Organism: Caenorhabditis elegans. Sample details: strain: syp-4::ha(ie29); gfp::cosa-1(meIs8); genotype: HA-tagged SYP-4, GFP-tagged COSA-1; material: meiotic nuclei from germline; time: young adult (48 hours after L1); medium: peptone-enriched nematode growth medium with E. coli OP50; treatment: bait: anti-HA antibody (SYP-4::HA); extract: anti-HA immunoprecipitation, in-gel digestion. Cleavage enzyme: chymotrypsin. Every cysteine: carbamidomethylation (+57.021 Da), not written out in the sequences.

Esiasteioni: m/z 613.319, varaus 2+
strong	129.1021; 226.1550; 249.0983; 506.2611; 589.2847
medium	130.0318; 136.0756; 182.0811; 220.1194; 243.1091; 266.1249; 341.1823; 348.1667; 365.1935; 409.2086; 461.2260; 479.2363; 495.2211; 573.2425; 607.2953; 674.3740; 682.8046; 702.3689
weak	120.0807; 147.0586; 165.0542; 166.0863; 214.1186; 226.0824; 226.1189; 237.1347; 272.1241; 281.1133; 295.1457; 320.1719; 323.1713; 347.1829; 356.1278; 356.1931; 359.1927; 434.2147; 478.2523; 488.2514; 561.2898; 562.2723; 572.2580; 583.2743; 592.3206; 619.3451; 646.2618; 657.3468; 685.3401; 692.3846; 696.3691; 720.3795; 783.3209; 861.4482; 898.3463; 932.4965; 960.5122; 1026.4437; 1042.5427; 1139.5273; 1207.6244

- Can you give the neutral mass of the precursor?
  It is 1224.623 Da, since (m/z − 1.00728) × 2 gives that value.

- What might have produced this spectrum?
  QHVNQIPKDF, high, 99%

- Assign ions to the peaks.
  y1+ at 166.0863, y2+ at 281.1133, y3+ at 409.2086, y4+ at 506.2611, y5+ at 619.3451, y7+ at 861.4482, y8+ at 960.5122, b2+ at 266.1249, b3+ at 365.1935, b4+ at 479.2363, b5+ at 607.2953, b6+ at 720.3795, y4-H2O+ at 488.2514, b2-NH3+ at 249.0983, b3-H2O+ at 347.1829, b3-NH3+ at 348.1667, b4-H2O+ at 461.2260, b5-H2O+ at 589.2847, b5-H2O++ at 295.1457, b6-H2O+ at 702.3689, b9-H2O+ at 1042.5427, a6+ at 692.3846, VN internal at 214.1186, PK internal at 226.1550, HV internal at 237.1347, NQ internal at 243.1091, PKD internal at 341.1823, NQI internal at 356.1931, imm F at 120.0807

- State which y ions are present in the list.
  y1, y2, y3, y4, y5, y7 and y8.

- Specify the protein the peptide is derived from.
  Mitochondrial import inner membrane translocase subunit Tim21 (CELE_F32A11.1, O62198), residues 67 to 76.